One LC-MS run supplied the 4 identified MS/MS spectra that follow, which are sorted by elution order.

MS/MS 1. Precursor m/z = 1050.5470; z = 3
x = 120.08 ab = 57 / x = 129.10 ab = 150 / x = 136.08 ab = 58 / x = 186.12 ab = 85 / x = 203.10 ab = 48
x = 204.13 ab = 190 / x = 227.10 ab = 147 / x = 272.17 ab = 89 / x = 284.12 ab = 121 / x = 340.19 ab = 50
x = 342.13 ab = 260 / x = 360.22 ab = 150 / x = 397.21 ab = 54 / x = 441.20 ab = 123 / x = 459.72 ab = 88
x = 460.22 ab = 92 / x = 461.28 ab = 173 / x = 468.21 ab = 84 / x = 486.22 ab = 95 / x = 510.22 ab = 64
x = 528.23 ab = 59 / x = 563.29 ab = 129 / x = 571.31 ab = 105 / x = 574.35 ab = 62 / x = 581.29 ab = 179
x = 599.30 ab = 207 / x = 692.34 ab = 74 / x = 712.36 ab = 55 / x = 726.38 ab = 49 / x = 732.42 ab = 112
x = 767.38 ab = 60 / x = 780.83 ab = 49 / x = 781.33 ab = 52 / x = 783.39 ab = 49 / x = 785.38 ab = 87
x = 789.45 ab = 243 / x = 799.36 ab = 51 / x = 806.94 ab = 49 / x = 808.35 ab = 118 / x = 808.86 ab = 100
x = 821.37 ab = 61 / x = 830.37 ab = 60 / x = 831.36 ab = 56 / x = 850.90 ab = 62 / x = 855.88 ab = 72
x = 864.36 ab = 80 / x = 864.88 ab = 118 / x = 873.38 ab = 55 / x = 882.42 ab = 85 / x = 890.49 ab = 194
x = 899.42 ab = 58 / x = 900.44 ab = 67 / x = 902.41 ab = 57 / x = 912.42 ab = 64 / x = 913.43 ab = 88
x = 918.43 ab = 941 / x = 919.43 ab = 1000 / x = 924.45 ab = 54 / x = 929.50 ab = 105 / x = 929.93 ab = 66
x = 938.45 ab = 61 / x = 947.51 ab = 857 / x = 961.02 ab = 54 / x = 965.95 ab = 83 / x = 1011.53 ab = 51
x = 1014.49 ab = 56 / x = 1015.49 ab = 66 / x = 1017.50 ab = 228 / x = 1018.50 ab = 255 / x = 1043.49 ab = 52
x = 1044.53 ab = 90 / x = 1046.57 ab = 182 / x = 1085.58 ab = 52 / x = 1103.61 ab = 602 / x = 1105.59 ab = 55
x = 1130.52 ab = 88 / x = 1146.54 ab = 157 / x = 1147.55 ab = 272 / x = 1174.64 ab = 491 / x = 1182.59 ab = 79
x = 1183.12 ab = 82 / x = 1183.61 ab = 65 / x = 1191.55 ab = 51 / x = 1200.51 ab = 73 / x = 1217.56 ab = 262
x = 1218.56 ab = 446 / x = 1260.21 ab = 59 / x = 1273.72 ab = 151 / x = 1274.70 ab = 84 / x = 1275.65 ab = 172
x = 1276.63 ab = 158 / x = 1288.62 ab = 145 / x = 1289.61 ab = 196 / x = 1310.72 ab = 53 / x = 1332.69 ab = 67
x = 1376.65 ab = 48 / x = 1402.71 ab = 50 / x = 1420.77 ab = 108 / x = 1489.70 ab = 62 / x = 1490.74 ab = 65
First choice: TTGPEIWNDTEGKADIFVAGVGTGGTITGVGK picked at isotope +1, probability 90%
Cleavages seen: 19 of 31
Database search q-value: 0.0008
Residues the ladder does not order: G3-E5, D9-D15, G25-T26, G29-V30, G31-K32
Ion assignments: y2 (204.13), y4 (360.22), y5 (461.28), y6 (574.35), y8 (732.42), y9 (789.45), y10 (890.49), y11 (947.51), y12 (1046.57), y13 (1103.61), y14 (1174.64), y15 (1273.72), y16 (1420.77), y25++ (1182.59), y26++ (1275.65), b2 (203.10), b5 (486.22), b6 (599.30), b7 (785.38), b8 (899.42), b15++ (808.35), b17++ (938.45), y1-H2O (129.10), y2-H2O (186.12), y11-H2O (929.50), y13-H2O (1085.58), b5-H2O (468.21), b6-H2O (581.29), b7-H2O (767.38), b15-H2O++ (799.36), b17-NH3++ (929.93), b19-H2O++ (1014.49), b20-NH3++ (1043.49), a6 (571.31), precursor-NH3+++ (1044.53), internal GPE (284.12), internal PEI (340.19), internal GPEI (397.21), imm. F (120.08)

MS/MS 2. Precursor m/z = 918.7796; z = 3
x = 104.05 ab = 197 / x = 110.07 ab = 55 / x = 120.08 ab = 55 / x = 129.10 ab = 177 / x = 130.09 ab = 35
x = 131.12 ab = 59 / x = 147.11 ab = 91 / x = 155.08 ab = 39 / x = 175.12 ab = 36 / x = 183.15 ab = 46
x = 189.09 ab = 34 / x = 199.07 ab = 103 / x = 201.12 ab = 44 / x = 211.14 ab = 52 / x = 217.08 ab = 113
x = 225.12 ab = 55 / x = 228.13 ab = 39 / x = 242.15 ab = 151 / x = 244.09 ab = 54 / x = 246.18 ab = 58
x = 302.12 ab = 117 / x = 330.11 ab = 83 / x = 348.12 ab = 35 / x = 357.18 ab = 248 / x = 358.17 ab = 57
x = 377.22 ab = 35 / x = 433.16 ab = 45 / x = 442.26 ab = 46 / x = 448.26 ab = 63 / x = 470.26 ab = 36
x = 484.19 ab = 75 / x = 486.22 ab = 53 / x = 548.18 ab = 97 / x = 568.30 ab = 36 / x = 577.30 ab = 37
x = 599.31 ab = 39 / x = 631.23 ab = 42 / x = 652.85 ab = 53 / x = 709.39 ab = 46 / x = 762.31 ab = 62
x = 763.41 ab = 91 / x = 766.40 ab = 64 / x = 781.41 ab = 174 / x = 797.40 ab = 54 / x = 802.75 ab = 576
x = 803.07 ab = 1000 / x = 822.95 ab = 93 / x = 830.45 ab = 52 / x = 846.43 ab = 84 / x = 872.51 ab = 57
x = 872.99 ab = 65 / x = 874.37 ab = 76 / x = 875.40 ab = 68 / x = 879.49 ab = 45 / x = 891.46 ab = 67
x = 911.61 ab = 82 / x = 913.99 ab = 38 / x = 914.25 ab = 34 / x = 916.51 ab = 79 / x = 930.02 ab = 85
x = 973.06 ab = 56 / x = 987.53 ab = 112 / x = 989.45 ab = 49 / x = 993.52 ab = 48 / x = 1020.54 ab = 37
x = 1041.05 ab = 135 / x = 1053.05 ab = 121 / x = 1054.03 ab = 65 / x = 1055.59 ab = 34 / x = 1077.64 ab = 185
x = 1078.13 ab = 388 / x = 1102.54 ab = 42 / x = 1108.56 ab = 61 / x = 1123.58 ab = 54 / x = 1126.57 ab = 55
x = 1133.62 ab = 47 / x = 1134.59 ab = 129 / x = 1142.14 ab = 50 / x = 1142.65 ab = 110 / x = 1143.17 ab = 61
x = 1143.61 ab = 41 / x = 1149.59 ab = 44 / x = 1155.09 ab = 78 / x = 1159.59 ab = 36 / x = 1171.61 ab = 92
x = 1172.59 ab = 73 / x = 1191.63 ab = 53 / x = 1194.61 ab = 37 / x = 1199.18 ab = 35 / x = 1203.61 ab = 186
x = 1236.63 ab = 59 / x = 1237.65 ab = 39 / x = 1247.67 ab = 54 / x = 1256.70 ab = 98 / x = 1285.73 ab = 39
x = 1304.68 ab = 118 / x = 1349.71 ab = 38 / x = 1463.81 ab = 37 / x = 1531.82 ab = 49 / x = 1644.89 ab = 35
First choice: ESMPGM[+15.9949]MDTILNLGLNEKSVEAMVK picked at isotope +1, probability 98%
Cleavages seen: 21 of 24
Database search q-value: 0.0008
Residues the ladder does not order: E1-S2, E17-K18, S19-V20
Ion assignments: y1 (147.11), y2 (246.18), y3 (377.22), y4 (448.26), y5 (577.30), y7 (763.41), y9 (1020.54), y10 (1134.59), y11 (1247.67), y12 (1304.68), y12++ (652.85), y13++ (709.39), y14 (1531.82), y14++ (766.40), y15 (1644.89), y15++ (822.95), y16++ (879.49), y17++ (930.02), y18++ (987.53), y19++ (1053.05), y20++ (1126.57), y21++ (1155.09), y22++ (1203.61), y22+++ (802.75), b2 (217.08), b3 (348.12), y1-H2O (129.10), y1-NH3 (130.09), y22-CH4SO++ (1171.61), y22-H2O++ (1194.61), b2-H2O (199.07), b3-H2O (330.11), b5-H2O (484.19), b6-H2O (631.23), a2 (189.09), internal PGM[+15.9949] (302.12), internal LNE (357.18), internal MPGM[+15.9949] (433.16), internal TILN (442.26), internal PGM[+15.9949]MD (548.18), imm. M (104.05), y22+++ isotope (803.07)

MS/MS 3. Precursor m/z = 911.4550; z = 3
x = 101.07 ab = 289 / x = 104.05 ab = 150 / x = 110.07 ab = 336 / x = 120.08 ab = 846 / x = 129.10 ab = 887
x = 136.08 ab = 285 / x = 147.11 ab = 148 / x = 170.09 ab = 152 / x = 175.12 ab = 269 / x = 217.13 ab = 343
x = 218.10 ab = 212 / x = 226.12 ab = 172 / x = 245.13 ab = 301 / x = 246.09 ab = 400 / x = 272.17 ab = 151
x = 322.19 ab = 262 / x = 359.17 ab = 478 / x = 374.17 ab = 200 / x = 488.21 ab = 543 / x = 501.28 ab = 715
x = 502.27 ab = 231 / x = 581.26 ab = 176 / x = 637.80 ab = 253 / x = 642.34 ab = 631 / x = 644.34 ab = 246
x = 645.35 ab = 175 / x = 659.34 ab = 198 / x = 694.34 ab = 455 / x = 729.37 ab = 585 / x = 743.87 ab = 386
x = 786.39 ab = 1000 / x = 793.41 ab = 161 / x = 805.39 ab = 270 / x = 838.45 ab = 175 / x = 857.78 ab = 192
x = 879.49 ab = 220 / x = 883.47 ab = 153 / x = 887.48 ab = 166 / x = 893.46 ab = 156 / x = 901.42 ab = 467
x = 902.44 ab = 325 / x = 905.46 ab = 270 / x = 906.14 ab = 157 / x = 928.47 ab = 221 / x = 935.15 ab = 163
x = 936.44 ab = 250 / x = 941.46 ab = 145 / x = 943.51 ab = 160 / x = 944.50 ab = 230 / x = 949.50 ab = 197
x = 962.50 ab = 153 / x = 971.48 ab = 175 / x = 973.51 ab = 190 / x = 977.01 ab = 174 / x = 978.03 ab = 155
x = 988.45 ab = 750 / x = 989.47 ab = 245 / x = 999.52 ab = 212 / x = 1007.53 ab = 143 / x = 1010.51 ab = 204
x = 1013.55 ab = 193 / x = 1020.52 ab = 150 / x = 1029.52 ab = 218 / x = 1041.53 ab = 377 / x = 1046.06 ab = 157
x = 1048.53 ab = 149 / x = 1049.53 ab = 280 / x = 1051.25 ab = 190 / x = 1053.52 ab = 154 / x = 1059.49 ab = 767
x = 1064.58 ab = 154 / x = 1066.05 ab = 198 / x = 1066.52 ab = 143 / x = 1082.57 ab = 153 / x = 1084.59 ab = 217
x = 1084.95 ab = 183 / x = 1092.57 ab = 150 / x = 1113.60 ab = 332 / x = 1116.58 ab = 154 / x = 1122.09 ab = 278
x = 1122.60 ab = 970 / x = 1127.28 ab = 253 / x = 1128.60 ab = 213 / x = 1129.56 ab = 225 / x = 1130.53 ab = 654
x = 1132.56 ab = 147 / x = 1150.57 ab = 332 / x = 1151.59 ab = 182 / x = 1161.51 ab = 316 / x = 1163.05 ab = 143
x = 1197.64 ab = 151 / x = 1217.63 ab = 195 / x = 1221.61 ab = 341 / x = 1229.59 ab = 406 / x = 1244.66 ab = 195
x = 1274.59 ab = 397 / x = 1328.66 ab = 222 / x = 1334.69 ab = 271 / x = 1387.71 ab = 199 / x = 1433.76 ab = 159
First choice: NMITGAAQM[+15.9949]DGAILVVAASDGPMPQTR picked at isotope +1, probability 90%
Cleavages seen: 12 of 26
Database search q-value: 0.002
Residues the ladder does not order: N1-M2, T4-L14, P22-M23, P24-T26
Ion assignments: y1 (175.12), y4 (501.28), y6 (729.37), y7 (786.39), y8 (901.42), y9 (988.45), y10 (1059.49), y11 (1130.53), y12 (1229.59), y13 (1328.66), b2 (246.09), b3 (359.17), a2 (218.10), imm. Q (101.07), imm. M (104.05)

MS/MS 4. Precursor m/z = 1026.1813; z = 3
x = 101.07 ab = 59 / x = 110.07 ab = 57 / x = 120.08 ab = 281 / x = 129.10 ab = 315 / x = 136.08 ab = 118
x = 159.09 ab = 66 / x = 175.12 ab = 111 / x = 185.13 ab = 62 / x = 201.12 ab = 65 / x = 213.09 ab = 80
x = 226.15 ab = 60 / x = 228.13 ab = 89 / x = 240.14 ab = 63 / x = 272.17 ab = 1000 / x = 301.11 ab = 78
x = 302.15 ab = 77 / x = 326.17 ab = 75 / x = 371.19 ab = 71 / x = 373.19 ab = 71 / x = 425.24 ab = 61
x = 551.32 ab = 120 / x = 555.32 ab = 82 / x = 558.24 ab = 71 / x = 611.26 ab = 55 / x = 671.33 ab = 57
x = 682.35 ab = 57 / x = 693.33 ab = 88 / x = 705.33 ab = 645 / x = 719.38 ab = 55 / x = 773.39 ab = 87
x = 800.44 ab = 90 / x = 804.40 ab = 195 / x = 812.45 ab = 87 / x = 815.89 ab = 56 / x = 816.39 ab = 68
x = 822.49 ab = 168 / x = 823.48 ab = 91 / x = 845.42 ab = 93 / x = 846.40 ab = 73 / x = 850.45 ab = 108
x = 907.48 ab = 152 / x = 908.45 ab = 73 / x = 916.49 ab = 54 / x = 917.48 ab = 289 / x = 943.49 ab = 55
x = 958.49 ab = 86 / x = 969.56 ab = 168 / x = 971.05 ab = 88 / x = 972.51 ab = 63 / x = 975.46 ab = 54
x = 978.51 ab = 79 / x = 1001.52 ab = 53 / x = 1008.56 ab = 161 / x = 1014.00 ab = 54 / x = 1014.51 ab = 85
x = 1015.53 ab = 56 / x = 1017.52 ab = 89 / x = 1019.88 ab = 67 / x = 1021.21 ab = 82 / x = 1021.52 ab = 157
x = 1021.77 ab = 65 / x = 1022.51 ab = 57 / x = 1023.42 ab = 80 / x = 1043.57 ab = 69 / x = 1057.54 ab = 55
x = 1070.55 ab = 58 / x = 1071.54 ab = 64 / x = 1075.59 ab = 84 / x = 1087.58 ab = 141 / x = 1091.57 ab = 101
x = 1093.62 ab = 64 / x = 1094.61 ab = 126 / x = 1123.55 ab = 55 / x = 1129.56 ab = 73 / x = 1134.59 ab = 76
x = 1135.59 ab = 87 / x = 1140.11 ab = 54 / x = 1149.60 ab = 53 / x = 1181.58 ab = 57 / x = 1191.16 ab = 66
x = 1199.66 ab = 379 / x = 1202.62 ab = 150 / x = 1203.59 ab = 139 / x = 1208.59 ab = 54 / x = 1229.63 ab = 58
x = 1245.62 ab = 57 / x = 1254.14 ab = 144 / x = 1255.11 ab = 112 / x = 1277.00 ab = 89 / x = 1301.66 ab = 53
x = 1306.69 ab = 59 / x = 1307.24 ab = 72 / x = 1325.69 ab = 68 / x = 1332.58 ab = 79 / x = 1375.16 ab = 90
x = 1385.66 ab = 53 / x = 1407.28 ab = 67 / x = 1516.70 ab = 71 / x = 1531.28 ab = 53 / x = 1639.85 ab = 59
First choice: IDAEEIEEKGAEAMIGSVDGILVPGGFGDR picked at isotope +2, probability 90%
Cleavages seen: 11 of 29
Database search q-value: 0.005
Residues the ladder does not order: I1-E5, E7-A13, I15-S17, G20-I21, P24-D29
Ion assignments: y1 (175.12), y7 (705.33), y8 (804.40), y9 (917.48), y11 (1087.58), y12 (1202.62), y13 (1301.66), b5 (558.24), b6 (671.33), b13 (1385.66), b13++ (693.33), b14 (1516.70), y11-NH3 (1070.55), y23-NH3++ (1129.56), b25-NH3++ (1254.14), a2 (201.12), internal MIG (302.15), imm. F (120.08)

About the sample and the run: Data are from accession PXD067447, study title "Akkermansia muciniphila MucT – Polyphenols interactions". The sample was prepared from Akkermansia muciniphila ATCC BAA-835. Experimental condition: strain: MucT (ATCC BAA-835); material: cells; medium: basal medium; treatment: vehicle control; time: 12 h. The protein sample was treated with trypsin for digestion. Run on Orbitrap Exploris 480, fragmented with HCD.